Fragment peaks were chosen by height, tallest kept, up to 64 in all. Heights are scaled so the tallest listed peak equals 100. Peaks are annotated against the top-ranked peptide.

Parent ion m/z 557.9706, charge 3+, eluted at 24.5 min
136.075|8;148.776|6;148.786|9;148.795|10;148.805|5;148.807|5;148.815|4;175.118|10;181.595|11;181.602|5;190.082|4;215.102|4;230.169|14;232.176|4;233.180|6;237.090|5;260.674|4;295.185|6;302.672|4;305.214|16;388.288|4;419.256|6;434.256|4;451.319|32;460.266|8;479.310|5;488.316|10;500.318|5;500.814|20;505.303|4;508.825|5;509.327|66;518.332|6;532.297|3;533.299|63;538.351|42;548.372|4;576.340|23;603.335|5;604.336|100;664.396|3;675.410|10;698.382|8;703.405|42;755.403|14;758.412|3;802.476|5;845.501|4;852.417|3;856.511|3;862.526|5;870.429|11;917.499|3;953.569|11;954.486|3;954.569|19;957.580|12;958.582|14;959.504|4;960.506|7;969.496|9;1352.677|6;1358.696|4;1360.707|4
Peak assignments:
604.336 b4
533.299 b3
703.405 b5
538.351 y2
451.319 y1
576.340 a4
305.214 intact tag
755.403 y4
870.429 y5
675.410 a5
969.496 y6
698.382 y3
419.256 b2
802.476 b6
505.303 a3
260.674 y2-H2O++
215.102 internal-VD
917.499 b7
852.417 y5-H2O
Sequences that fit:
1. (+304.21)-GGNAVVDGC(+57.02)SK(+304.21) | high
PTMs: a TMTpro tag on the N-terminus, carbamidomethylation on C9 and a TMTpro tag on K11; Formula: C57[13C]14H120N16[15N]4O23S; Calculated mass: 1670.8907 Da; Precursor mass error: -0.4 ppm; Intensity explained: 52%; Cleavages seen: 9 of 10; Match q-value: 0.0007; Protein match: Glutamate--cysteine ligase catalytic subunit (Gclc, P97494); Order not fixed by the main ion series: G1-G2

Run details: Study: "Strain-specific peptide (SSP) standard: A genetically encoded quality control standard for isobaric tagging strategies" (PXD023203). This one is from Mus musculus. Sample details: material: liver; mixed channels: liver from 8 mouse strains (129S1/SvImJ, A/J, C57BL/6J, CAST/EiJ, NOD/ShiLtJ, NZO/HlLtJ, PWK/PhJ, WSB/EiJ). Proteins were digested with trypsin. Setup: Orbitrap Eclipse, HCD.